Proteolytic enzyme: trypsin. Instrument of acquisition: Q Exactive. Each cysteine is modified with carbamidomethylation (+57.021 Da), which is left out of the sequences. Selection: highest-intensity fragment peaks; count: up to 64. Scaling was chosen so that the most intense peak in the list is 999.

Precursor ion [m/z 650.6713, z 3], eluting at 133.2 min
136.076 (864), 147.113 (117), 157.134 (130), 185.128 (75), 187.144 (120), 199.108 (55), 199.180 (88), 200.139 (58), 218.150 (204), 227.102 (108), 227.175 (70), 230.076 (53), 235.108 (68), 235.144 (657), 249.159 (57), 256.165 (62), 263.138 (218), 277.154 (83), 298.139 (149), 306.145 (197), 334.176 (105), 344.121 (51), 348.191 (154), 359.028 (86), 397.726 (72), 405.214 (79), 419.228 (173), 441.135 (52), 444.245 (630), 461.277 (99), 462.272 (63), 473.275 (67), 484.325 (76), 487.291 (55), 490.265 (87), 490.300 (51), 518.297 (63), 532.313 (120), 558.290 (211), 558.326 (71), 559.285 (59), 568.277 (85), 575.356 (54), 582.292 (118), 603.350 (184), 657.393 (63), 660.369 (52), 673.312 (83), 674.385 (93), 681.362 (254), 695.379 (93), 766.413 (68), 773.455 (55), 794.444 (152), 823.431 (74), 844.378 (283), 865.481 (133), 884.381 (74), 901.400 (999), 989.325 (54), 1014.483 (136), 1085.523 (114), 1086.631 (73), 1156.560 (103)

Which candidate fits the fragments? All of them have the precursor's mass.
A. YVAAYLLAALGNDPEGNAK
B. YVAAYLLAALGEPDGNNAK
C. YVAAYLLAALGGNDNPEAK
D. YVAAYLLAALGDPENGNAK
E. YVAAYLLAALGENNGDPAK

YVAAYLLAALGGNDNPEAK, choice C.

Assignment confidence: 99%
Annotated peaks:
y1 +K	147.11
y2 +A	218.15
y4 +PE	444.25
y5 +N	558.29
y6 +D	673.31
y8 +GN	844.38
y9 +G	901.40
y10 +L	1014.48
y11 +A	1085.52
y12 +A	1156.56
b2 +YV	263.14
b3 +A	334.18
b4 +A	405.21
b5 +Y	568.28
b6 +L	681.36
b7 +L	794.44
b8 +A	865.48
y2-H2O	200.14
y9-NH3	884.38
a2	235.14
int. LA-CO	157.13
int. LA	185.13
int. PE-CO	199.11
int. LL-CO	199.18
int. PE	227.10
int. LL	227.18
int. ND	230.08
int. AY	235.11
int. YL-CO	249.16
int. LAA	256.17
int. YL	277.15
int. PEA	298.14
int. AAY	306.15
int. NDN	344.12
int. AYL	348.19
int. AAYL	419.23
int. AYLL	461.28
imm Y	136.08